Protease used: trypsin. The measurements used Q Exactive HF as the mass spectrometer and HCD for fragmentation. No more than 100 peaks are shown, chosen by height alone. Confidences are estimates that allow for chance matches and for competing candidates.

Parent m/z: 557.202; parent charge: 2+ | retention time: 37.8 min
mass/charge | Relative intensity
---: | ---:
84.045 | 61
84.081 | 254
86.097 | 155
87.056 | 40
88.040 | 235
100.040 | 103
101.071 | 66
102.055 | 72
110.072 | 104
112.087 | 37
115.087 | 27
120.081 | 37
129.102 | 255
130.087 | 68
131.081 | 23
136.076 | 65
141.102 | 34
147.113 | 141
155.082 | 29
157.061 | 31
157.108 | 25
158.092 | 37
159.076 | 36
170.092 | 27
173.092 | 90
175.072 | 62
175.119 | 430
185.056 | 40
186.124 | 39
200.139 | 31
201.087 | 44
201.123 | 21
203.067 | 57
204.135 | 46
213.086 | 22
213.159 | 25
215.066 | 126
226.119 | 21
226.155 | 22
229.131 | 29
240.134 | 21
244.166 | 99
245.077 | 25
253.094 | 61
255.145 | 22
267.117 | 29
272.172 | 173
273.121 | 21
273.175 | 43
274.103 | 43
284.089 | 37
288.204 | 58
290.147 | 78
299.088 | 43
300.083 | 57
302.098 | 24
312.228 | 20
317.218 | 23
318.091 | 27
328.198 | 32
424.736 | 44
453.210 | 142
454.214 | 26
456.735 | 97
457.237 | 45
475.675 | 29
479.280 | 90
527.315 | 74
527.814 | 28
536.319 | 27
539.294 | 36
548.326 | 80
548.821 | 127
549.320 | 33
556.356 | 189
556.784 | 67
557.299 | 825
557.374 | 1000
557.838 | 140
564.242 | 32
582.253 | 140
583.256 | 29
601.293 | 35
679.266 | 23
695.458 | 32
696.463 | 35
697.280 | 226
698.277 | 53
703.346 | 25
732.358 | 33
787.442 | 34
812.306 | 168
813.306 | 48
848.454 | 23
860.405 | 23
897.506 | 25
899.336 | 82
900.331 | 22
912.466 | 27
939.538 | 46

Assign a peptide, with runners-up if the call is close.
[Acetyl]-GDSDDEYDR, probability 99%

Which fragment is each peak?
175.119 → y1
88.040 → imm(D)
697.280 → y5
812.306 → y6
453.210 → y3
582.253 → y4
215.066 → b2
100.040 → b1
899.336 → y7
290.147 → y2
102.055 → imm(E)
136.076 → imm(Y)
84.045 → imm(E-H2O)
300.083 → internal-DSD-H2O
698.277 → y5 isotope
813.306 → y6 isotope
274.103 → a3
112.087 → imm(R-NH3)
284.089 → b3-H2O
158.092 → y1-NH3
564.242 → y4-H2O
583.256 → y4 isotope
318.091 → internal-DSD
454.214 → y3 isotope
157.108 → y1-H2O
302.098 → b3
679.266 → y5-H2O
273.121 → y2-NH3